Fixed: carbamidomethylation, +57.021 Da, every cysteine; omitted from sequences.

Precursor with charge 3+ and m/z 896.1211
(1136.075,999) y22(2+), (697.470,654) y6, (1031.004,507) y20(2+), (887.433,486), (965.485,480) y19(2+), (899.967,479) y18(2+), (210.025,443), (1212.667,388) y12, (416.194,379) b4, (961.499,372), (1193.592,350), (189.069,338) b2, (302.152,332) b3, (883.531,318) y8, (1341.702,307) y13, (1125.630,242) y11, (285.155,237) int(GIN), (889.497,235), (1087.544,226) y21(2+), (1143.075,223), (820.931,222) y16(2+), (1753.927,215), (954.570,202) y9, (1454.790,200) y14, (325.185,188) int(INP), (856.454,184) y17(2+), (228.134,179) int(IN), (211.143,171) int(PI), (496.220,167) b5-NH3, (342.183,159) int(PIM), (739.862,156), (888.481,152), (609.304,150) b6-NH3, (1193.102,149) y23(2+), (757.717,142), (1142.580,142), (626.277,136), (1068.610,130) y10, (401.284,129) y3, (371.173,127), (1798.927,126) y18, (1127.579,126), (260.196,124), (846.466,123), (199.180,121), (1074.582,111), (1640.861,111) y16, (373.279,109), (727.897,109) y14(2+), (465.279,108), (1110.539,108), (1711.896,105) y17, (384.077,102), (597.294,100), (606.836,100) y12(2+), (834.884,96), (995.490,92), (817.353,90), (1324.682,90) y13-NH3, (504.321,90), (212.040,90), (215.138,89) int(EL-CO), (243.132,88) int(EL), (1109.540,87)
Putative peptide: MGINPIMMSAGELESGNAGEPAKLIR
Reliability: 99%
Precursor error: +4.7 ppm | Residues whose order the peaks leave open: M1-G2, G11-E12, G19-E20, P21-K23, L24-R26

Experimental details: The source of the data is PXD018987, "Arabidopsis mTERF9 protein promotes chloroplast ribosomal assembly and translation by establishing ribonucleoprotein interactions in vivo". Biological source: Arabidopsis thaliana. Cleavage enzyme: trypsin. Acquired on Q Exactive.